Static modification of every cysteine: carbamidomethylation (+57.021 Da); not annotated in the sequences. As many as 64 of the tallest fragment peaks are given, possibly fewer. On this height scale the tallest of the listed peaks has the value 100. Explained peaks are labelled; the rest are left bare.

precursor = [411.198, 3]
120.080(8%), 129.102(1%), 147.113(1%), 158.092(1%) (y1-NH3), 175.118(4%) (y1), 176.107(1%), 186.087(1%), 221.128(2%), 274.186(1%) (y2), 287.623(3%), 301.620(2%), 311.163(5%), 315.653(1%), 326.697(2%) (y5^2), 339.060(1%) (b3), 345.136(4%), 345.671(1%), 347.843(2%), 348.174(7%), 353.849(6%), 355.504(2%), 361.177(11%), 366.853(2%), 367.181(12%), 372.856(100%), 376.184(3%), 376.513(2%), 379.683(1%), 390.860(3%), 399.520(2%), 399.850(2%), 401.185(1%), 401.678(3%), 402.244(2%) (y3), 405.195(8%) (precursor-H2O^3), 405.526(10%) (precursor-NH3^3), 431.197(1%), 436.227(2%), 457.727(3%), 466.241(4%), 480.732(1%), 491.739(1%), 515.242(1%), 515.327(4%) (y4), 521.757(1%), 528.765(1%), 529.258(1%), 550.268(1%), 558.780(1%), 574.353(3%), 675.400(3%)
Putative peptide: DGQLQHIQVR and a calcium ion in place of two protons (+37.947 Da), position not fixed by the fragments [toss-up, 40%]
Measured neutral mass: 1230.572 Da

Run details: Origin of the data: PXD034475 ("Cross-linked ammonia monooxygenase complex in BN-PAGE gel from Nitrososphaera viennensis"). Sample species: Nitrososphaera viennensis EN76. Conditions of this sample: strain: EN76; material: membrane protein complex (ammonia monooxygenase band); treatment: DSSO cross-linking; medium: freshwater medium with ammonium chloride and pyruvate, continuous culture; extract: DDM membrane extract, BN-PAGE band 7. Proteolysis: trypsin. MS2 spectra: HCD, acquired on Q Exactive HF.